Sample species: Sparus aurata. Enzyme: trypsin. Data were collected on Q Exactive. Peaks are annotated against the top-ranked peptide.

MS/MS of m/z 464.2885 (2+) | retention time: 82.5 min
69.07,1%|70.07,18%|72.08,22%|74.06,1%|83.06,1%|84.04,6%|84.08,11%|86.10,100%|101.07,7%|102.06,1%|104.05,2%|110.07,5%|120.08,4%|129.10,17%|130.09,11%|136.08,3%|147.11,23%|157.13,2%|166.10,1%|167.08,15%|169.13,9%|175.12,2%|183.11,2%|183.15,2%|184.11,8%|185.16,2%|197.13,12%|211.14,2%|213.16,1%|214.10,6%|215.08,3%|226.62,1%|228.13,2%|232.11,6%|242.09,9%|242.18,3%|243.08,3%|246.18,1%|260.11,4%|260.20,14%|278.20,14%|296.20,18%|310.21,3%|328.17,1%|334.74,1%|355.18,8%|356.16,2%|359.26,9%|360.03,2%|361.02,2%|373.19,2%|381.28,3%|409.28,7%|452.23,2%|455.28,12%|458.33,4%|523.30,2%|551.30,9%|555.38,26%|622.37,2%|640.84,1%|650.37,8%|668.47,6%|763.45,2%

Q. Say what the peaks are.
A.
P immonium	70.07
V immonium	72.08
Q-NH3 immonium	84.04
K-NH3 immonium	84.08
L/I immonium	86.10
a1	101.07
M immonium	104.05
y1-H2O	129.10
y1-NH3	130.09
y1	147.11
internal PV-CO	169.13
internal LP-CO	183.15
internal VL-CO	185.16
internal PV	197.13
internal LP	211.14
internal VL	213.16
a2	232.11
b2-H2O	242.09
y2-H2O	242.18
b2-NH3	243.08
b2	260.11
y2	260.20
y5^2+	278.20
internal PVV	296.20
internal LPV	310.21
y6^2+	334.74
b3-H2O	355.18
b3-NH3	356.16
y3	359.26
b3	373.19
internal LPVV	409.28
b4-H2O	452.23
precursor-H2O^2+	455.28
y4	458.33
b5-H2O	551.30
y5	555.38
b6-H2O	650.37
y6	668.47
b7-H2O	763.45

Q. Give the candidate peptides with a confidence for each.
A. QMLPVVLK 99%

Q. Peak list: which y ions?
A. y1, y2, y3, y4, y5 and y6.